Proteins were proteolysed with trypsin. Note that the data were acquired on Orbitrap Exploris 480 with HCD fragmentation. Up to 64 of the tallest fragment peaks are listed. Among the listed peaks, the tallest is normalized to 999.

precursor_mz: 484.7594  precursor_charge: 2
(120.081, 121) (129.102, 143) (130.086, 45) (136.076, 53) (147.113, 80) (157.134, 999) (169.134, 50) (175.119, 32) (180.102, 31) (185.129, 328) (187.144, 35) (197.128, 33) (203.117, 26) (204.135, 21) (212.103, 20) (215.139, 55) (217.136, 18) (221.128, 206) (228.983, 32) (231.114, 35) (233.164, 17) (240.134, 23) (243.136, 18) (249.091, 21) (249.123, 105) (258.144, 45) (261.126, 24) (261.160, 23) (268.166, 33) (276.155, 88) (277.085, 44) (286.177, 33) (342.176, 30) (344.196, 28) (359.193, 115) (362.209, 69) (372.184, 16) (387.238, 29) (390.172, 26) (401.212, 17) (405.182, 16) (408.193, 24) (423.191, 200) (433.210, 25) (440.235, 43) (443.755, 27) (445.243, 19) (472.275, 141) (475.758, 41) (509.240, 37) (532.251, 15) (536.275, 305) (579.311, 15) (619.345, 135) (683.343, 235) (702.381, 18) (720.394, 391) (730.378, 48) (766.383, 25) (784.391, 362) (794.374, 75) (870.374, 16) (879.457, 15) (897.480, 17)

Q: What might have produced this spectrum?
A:
1) ALTFLM[+15.9949]EK, probability 99%

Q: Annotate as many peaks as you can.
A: 157.134 [a2]; 720.394 [y6-CH4SO]; 784.391 [y6]; 185.129 [b2]; 536.275 [y4]; 683.343 [y5]; 221.128 [int(TF-CO)]; 423.191 [y3]; 129.102 [y1-H2O]; 472.275 [y4-CH4SO]; 619.345 [y5-CH4SO]; 120.081 [immonium F]; 359.193 [y3-CH4SO]; 249.123 [int(TF)]; 276.155 [y2]; 147.113 [y1]; 362.209 [int(LTF)]; 215.139 [int(LT)]; 258.144 [y2-H2O]; 130.086 [y1-NH3]; 277.085 [int(M[+15.9949]E)]; 440.235 [y7-H2O++]; 475.758 [prec-H2O++]; 509.240 [int(TFLM[+15.9949])]; 231.114 [int(TF-H2O)]; 187.144 [int(LT-CO)]; 197.128 [int(LT-H2O)]; 268.166 [b3-H2O]; 286.177 [b3]; 342.176 [y5++]; 344.196 [int(LTF-H2O)]; 390.172 [int(LM[+15.9949]E)]; 766.383 [y6-H2O]; 408.193 [int(FLM[+15.9949])]; 261.126 [int(LM[+15.9949])]; 261.160 [int(FL)]; 249.091 [int(M[+15.9949]E-CO)]; 897.480 [y7]; 233.164 [int(FL-CO)]; 405.182 [y3-H2O]; 879.457 [y7-H2O]

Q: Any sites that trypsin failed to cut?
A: None present.

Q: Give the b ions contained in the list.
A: b2 and b3.